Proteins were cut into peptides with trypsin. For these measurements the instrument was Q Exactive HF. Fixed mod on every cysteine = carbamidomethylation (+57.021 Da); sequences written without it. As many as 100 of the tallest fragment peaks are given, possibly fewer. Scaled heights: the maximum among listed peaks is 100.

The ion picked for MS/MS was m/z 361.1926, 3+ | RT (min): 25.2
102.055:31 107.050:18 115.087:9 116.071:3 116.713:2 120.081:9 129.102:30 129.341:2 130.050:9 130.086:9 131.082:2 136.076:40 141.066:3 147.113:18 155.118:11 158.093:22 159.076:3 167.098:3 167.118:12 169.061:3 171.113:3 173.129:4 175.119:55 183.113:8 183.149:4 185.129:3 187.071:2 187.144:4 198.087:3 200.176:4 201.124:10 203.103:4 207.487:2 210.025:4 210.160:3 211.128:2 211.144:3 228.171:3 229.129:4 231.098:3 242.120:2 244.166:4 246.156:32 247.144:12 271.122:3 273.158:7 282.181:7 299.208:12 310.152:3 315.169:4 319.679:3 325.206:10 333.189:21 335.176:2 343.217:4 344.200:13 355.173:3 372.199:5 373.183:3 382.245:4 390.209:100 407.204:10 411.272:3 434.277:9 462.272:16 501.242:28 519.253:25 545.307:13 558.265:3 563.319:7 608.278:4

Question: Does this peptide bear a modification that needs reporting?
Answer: No, nothing to report.

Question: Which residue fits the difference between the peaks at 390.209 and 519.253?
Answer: Subtraction gives 129.044, which matches the residue mass of glutamate (E) (129.043).

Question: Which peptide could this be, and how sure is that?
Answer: KVAYTEGSAR
Conf.: 0.99

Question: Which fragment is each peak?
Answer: 102.06 [imm E], 131.08 [int SA-CO], 136.08 [imm Y], 141.07 [int SA-H2O], 158.09 [y1-NH3], 159.08 [int SA], 167.10 [y3++], 169.06 [int EG-H2O], 171.11 [int VA], 175.12 [y1], 187.07 [int EG], 200.18 [a2], 203.10 [int TE-CO], 210.16 [b2-H2O], 211.14 [b2-NH3], 228.17 [b2], 229.13 [y2-NH3], 231.10 [int TE], 246.16 [y2], 273.16 [b5-H2O++], 282.18 [b3-NH3], 299.21 [b3], 333.19 [y3], 372.20 [y4-H2O], 373.18 [y4-NH3], 390.21 [y4], 434.28 [a4], 462.27 [b4], 501.24 [y5-H2O], 519.25 [y5], 545.31 [b5-H2O], 563.32 [b5]

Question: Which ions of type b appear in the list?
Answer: b2, b3, b4 and b5.

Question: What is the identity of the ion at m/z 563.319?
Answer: m/z 563.319 is assigned as b5, that is, the first 5 residues (KVAYT), charge 1+.